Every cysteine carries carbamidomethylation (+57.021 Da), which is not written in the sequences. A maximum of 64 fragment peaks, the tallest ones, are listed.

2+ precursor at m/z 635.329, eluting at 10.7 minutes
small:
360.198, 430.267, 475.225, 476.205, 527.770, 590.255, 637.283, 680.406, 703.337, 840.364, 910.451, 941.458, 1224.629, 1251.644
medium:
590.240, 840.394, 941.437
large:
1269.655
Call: SKLTHIDDQGR (99%)
Modified residues: none
Chemical formula: C52H88N18O19
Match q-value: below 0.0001
Source protein: Cyclic pyranopterin monophosphate synthase (moaC, B8GWX1)
Residues: 2-12
Observed mass: 1268.643 Da
Peak labels:
360.198  y3
430.267  b4
475.225  y4
527.770  y9(2+)
590.255  y5
680.406  b6
703.337  y6
840.394  y7
910.451  b8
941.437  y8
1269.655  prec

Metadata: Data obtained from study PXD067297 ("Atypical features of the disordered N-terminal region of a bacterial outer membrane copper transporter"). The biological material was derived from Caulobacter vibrioides NA1000. Peptides were produced with trypsin as the protease. Which instrument? timsTOF Pro.